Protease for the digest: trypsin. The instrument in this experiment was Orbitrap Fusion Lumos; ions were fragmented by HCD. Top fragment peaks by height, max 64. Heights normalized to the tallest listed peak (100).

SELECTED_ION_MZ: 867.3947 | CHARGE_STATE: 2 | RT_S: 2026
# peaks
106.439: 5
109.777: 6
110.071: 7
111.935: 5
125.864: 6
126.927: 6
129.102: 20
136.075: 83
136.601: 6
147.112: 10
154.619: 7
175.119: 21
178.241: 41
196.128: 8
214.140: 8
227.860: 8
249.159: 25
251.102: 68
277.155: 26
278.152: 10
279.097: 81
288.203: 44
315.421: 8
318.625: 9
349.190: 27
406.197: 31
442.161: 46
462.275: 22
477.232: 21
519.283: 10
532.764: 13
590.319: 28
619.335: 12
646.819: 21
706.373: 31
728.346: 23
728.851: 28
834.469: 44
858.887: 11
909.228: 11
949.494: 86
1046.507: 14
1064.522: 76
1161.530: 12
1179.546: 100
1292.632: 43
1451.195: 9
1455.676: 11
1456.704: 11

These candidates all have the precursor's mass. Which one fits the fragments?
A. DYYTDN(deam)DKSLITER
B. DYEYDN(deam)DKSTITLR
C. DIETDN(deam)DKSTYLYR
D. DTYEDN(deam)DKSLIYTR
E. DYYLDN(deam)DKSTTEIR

Option E, DYYLDN(deam)DKSTTEIR. Ion matches (b and y): 7 for A, 5 for B, 1 for C, 1 for D and 14 for E.

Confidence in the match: 99%
Peak assignments:
175.119 → y_1
288.203 → y_2
619.335 → y_5
706.373 → y_6
834.469 → y_7
949.494 → y_8
1064.522 → y_9
532.764 → y_9^2+
1179.546 → y_10
1292.632 → y_11
646.819 → y_11^2+
728.346 → y_12^2+
279.097 → b_2
442.161 → b_3
1046.507 → y_9-H2O
1161.530 → y_10-H2O
251.102 → a_2
858.887 → p-NH3^2+
249.159 → int YL-CO
277.155 → int YL
136.075 → immonium Y
728.851 → y_12^2+ 13C